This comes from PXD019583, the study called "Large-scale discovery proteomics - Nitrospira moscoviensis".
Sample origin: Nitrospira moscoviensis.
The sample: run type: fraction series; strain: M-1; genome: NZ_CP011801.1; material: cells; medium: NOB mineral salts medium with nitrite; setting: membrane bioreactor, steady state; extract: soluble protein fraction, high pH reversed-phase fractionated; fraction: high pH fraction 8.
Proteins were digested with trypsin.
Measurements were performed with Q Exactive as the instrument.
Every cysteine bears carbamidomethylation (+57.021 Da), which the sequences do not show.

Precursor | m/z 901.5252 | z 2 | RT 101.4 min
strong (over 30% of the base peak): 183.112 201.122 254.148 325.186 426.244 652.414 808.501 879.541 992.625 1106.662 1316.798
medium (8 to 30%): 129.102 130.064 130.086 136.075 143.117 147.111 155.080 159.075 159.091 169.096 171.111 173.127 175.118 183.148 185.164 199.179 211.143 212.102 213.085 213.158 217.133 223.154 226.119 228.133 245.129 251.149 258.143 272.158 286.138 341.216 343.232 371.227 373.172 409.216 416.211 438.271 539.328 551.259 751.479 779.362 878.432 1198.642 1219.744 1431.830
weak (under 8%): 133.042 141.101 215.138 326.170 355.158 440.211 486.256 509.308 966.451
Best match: LSAVDPLNLAGVILPGPR
Estimated confidence: very strong
PTMs: none
Error: -5.7 ppm
Bond coverage: 14 of 17
Species: Nitrospira moscoviensis
Order taken from the database: L1-S2, P15-P17
Ions assigned: {"143.12": "internal-AV-CO", "155.08": "internal-PG", "159.08": "internal-SA", "171.11": "internal-AV", "173.13": "a2", "175.12": "y1", "183.11": "b2-H2O", "183.15": "internal-PL-CO", "185.16": "internal-VI-CO", "201.12": "b2", "211.14": "internal-PL", "213.09": "internal-DP", "213.16": "internal-VI", "228.13": "internal-LN", "254.15": "b3-H2O", "258.14": "internal-SAV", "272.16": "b3", "286.14": "internal-AVD", "325.19": "internal-PLN", "326.17": "internal-DPL", "341.22": "internal-LNL", "343.23": "a4", "371.23": "b4", "373.17": "internal-SAVD", "409.22": "y4-NH3", "426.24": "y4", "438.27": "internal-PLNL", "440.21": "internal-DPLN", "486.26": "b5", "509.31": "internal-PLNLA", "539.33": "y5", "652.41": "y6", "751.48": "y7", "808.50": "y8", "879.54": "y9", "992.63": "y10", "1106.66": "y11", "1219.74": "y12", "1316.80": "y13", "1431.83": "y14"}